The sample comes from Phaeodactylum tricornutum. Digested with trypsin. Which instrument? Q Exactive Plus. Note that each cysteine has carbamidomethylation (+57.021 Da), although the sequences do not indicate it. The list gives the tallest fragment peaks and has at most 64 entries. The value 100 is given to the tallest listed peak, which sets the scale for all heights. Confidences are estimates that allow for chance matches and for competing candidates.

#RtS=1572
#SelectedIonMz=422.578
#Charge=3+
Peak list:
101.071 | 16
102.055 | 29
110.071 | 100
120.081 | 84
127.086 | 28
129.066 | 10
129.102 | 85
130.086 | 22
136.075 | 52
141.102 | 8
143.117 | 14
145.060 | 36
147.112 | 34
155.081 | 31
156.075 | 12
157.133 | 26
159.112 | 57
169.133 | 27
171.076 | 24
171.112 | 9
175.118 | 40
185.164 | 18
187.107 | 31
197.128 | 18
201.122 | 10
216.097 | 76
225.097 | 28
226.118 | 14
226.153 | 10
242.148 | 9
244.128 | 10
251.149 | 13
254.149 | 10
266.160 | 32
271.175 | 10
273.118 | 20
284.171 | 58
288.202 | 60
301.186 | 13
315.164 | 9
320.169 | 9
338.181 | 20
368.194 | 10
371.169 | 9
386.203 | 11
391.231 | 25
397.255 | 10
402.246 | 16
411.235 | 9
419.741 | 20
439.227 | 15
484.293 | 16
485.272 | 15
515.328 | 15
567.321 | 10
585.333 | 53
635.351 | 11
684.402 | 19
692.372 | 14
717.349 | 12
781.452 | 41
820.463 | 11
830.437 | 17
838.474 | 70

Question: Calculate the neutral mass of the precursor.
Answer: 1264.712 Da, calculated as (m/z − 1.00728) × 3.

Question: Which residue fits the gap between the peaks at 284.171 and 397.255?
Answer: Spacing 113.084 -> leucine or isoleucine (L/I), residue mass 113.084.

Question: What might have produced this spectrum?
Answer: {"VSGAIGPVTSLHK": "near certain"}

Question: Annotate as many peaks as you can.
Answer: immonium H at 110.071, y1-H2O at 129.102, y1-NH3 at 130.086, y1 at 147.112, a2 at 159.112, b2 at 187.107, internal SGA at 216.097, b3-H2O at 226.118, internal GAI at 242.148, b3 at 244.128, internal GPV at 254.149, y2-H2O at 266.160, y2 at 284.171, b4 at 315.164, internal SLH-H2O at 320.169, internal SLH at 338.181, y7++ at 391.231, y3 at 397.255, y8++ at 419.741, internal TSLH at 439.227, b6 at 485.272, y5-H2O at 567.321, y5 at 585.333, internal PVTSLH at 635.351, y6 at 684.402, y7 at 781.452, y8-H2O at 820.463, y8 at 838.474

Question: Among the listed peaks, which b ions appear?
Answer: b2, b3, b4 and b6.

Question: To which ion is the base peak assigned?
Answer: m/z 110.071 represents immonium H, namely the immonium ion of histidine.